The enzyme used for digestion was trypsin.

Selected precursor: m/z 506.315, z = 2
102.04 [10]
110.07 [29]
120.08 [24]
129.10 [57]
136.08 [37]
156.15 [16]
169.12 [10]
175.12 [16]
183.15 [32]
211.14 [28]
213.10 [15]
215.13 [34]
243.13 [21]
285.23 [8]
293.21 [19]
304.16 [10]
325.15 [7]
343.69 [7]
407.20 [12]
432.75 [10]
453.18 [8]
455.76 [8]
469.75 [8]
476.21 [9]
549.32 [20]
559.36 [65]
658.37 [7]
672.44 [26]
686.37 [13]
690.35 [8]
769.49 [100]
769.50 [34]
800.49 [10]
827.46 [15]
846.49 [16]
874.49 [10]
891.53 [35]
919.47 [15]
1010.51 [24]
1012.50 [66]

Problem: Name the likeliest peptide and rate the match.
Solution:
* IEPLLAVTR - 98%

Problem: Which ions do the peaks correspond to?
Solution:
- y1, 175.12
- b2, 243.13
- y5, 559.36
- y6, 672.44
- y7, 769.49

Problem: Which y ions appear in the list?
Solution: y1, y5, y6 and y7.

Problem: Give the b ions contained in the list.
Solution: b2.

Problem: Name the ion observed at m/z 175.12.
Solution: Assignment for m/z 175.12: y1, i.e. the last residue (R), charge 1+.